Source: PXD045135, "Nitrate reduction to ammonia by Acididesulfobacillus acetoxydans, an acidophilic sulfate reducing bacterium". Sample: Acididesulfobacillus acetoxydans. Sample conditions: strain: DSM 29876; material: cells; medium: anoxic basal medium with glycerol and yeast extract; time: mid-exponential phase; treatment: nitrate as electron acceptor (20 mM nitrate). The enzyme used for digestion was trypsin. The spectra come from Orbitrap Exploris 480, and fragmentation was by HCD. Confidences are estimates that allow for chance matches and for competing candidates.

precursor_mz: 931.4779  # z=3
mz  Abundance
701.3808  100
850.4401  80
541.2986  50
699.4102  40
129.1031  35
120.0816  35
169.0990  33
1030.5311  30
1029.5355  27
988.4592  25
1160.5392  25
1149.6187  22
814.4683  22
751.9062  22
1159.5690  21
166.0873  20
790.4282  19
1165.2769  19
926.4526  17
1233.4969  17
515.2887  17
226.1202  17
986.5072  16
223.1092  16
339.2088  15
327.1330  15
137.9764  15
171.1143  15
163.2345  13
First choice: NGITVEMAITPYPQQSLVPNTYDLK - 60%
Precursor neutral mass: 2791.412 Da
Annotated peaks:
y7 850.4401
y1-H2O 129.1031
b10 1030.5311
y10 1149.6187
y13(2+) 751.9062